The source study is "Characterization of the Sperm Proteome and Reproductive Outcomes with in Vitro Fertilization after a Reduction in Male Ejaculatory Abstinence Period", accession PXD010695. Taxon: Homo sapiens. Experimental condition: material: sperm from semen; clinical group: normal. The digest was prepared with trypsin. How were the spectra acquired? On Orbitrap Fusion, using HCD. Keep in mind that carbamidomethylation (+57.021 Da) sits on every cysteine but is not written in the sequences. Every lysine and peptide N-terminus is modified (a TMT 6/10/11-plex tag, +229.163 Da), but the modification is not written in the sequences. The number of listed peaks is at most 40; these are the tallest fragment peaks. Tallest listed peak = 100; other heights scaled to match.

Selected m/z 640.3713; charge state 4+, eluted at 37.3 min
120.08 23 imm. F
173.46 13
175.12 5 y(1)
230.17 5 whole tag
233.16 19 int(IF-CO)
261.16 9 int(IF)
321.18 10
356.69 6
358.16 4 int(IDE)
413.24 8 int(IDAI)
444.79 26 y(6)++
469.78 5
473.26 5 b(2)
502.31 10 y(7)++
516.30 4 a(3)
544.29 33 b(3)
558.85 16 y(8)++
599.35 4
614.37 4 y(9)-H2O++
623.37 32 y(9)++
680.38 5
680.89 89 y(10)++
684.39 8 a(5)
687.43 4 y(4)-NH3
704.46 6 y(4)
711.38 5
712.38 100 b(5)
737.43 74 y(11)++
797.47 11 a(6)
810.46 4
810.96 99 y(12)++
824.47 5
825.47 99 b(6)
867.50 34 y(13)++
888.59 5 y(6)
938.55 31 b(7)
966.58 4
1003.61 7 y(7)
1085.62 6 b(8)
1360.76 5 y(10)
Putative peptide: ENAPAIIFIDEIDAIATKR (confidence 99%)
Share of listed intensity explained: 93% | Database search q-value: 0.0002 | Order not fixed by the main ion series: E1-N2, P4-A5, A14-I15, A16-K18